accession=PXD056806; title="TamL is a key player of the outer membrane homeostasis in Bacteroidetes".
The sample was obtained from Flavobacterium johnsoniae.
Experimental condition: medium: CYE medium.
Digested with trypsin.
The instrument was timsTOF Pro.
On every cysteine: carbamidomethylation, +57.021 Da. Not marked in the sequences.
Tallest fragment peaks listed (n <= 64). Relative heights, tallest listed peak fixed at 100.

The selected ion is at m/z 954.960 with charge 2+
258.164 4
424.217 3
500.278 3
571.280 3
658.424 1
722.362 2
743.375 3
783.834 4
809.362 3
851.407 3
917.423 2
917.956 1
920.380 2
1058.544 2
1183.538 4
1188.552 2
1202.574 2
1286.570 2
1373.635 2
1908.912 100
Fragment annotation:
722.36: y5
851.41: y6
500.28: b5
743.38: b7
1373.64: b12
809.36: b14-NH3^2
1908.91: prec
Putative peptide: SKNGLQDSEVEWNFQK 90%
Modifications: none; Chemical formula: C83H125N23O29; Calculated monoisotopic mass: 1907.9014 Da; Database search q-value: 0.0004; Neutral mass: 1907.905 Da; Stretches of unproven order: S1-L5, Q6-D7, S8-V10, N13-K16